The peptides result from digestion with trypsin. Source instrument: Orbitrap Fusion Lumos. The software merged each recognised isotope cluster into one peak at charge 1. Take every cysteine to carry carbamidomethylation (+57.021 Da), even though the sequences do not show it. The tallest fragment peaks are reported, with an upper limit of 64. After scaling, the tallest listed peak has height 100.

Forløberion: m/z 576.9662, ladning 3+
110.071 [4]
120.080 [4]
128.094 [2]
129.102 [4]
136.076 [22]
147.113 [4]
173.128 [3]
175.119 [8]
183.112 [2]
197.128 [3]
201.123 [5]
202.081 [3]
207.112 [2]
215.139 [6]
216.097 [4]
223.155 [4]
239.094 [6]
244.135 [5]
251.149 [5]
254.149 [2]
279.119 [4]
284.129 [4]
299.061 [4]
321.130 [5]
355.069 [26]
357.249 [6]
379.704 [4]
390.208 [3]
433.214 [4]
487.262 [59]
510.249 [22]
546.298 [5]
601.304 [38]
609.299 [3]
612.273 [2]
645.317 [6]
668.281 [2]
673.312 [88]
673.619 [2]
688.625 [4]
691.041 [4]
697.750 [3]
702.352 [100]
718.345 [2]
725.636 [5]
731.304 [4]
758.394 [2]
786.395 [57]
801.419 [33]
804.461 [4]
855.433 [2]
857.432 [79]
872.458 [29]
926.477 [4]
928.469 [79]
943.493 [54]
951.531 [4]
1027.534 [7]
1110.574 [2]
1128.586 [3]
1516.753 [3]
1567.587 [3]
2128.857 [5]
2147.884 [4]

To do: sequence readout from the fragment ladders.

With a charge of 3+, the precursor at m/z 576.9662 amounts to 1727.877 Da as a neutral molecule.

y series, C-terminal end first, starting from the mass of water plus a proton (19.018):
y1 175.119: +156.101 = R
y3 390.208: +215.089 = a gap consistent with N + T, or Q + S
y4 487.262: +97.054 = P
y5 601.304: +114.042 = N
y6 702.352: +101.048 = T
y7 801.419: +99.067 = V
y8 872.458: +71.039 = A
y9 943.493: +71.035 = A
From the end of the y ladder to the whole peptide (MH+): 785.39 = an unresolved gap

b ions in order from the N-terminus, measured from a proton (1.007):
b2 251.149: +250.142 = a gap consistent with H + L/I
b4 510.249: +259.100 = a gap consistent with C(+57.02) + V, or M + Q
b5 673.312: +163.063 = Y
b6 786.395: +113.083 = L/I
b7 857.432: +71.037 = A
b8 928.469: +71.037 = A
b9 1027.534: +99.065 = V
b10 1128.586: +101.052 = T

Partial sequence: <gap 250.142><gap 259.100>YLAAVTNP<gap 215.089>R. Any L could be I.

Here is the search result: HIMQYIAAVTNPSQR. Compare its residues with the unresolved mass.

- HI: calculated 250.143, observed 250.142
- MQ: calculated 259.099, observed 259.100
- SQ: calculated 215.091, observed 215.089
Total: 1727.878 Da calculated, 1727.877 Da from the precursor.

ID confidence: confident
Peak identities: 175.119 -> y_1; 390.208 -> y_3; 487.262 -> y_4; 244.135 -> y_4^2+; 601.304 -> y_5; 702.352 -> y_6; 801.419 -> y_7; 872.458 -> y_8; 943.493 -> y_9; 251.149 -> b_2; 510.249 -> b_4; 673.312 -> b_5; 786.395 -> b_6; 857.432 -> b_7; 928.469 -> b_8; 1027.534 -> b_9; 1128.586 -> b_10; 855.433 -> y_8-NH3; 1110.574 -> b_10-H2O; 223.155 -> a_2; 645.317 -> a_5; 173.128 -> VT-CO internal; 183.112 -> VT-H2O internal; 201.123 -> VT internal; 216.097 -> TN internal; 110.071 -> immonium H; 136.076 -> immonium Y